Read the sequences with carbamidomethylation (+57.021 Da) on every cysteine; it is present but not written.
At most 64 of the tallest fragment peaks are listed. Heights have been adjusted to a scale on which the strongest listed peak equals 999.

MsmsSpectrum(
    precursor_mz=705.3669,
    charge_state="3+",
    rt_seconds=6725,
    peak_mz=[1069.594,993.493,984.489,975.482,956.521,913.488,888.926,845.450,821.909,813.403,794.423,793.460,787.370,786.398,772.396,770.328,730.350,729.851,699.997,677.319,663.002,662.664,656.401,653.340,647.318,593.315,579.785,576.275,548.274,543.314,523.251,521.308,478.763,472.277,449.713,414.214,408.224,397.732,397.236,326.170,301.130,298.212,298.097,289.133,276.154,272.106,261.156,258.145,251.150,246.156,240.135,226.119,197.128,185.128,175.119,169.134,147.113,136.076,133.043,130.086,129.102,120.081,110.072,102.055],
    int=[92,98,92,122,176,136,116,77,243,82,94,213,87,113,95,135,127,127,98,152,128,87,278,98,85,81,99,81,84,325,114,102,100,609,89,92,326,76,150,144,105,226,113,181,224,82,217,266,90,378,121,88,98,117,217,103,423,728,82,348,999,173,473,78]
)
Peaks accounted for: 102.055 immonium E, 110.072 immonium H, 120.081 immonium F, 129.102 y1-18, 130.086 y1-17, 133.043 immonium C(cam), 136.076 immonium Y, 147.113 y1, 169.134 internal PV-28, 185.128 internal LA, 197.128 internal PV, 251.150 internal HL, 258.145 y2-18, 272.106 b2-17, 276.154 y2, 289.133 b2, 298.097 internal CH, 301.130 internal YH, 326.170 internal PVE, 397.236 y7^2, 414.214 internal IYH, 449.713 b7^2, 472.277 y4, 478.763 y8^2, 523.251 b8^2, 543.314 y5, 579.785 b9^2, 656.401 y6, 662.664 y16^3, 663.002 y16^3+i, 729.851 b11^2, 730.350 b11^2+i, 770.328 b6, 786.398 b12^2, 793.460 y7, 794.423 y13^2, 813.403 b13-17^2, 821.909 b13^2, 913.488 y15^2, 956.521 y8, 975.482 b16-18^2, 984.489 b16^2, 993.493 y16^2, 1069.594 y9
Candidates, best first:
* KCHTQDKFIYHLAPVEK	99%
Elemental formula: C96H148N26O26S
Monoisotopic mass: 2113.0779 Da
Precursor mass error: +0.5 ppm
Source protein: Spermatogenesis-associated protein 6 (SPATA6, Q9NWH7)
Residues: 158-174
Neutral mass: 2113.079 Da
Order not fixed by the main ion series: H3-T4, Q5-D6, P14-V15

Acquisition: Biological source: Homo sapiens. Conditions of this sample: material: ejaculated spermatozoa. The peptides come from proteins digested with trypsin. MS/MS fragmentation: HCD.